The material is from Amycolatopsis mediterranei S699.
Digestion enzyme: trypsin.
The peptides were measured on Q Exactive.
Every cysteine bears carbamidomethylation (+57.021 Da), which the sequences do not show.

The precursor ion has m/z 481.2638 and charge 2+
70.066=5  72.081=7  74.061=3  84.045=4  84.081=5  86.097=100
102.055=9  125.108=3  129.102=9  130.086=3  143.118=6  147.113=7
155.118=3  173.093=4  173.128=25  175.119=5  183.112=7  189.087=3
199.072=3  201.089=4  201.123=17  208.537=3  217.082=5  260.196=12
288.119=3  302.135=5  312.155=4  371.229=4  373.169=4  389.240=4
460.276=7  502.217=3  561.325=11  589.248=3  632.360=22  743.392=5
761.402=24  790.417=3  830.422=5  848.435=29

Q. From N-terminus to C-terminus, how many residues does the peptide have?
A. Its length is 9 residues.

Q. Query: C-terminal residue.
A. Lysine, symbol K.

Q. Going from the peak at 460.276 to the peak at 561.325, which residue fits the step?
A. Difference 101.049, in line with threonine (T) (residue mass 101.048).

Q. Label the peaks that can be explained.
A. 86.097 L/I immonium; 848.435 y_8; 173.128 a_2; 761.402 y_7; 632.360 y_6; 201.123 b_2; 260.196 y_2; 561.325 y_5; 129.102 y_1-H2O; 102.055 E immonium; 460.276 y_4; 183.112 b_2-H2O; 147.113 y_1; 84.081 K-NH3 immonium; 743.392 y_7-H2O; 217.082 internal-SE; 830.422 y_8-H2O; 302.135 internal-EAT; 312.155 b_3-H2O; 389.240 y_3; 173.093 internal-AT; 84.045 E-H2O immonium; 201.089 internal-EA; 371.229 y_3-H2O; 373.169 internal-EATA; 189.087 internal-SE-CO; 74.061 T immonium; 288.119 internal-SEA; 130.086 y_1-NH3; 199.072 internal-SE-H2O

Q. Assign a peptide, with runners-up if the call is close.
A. LSEATAELK
Confidence: 99%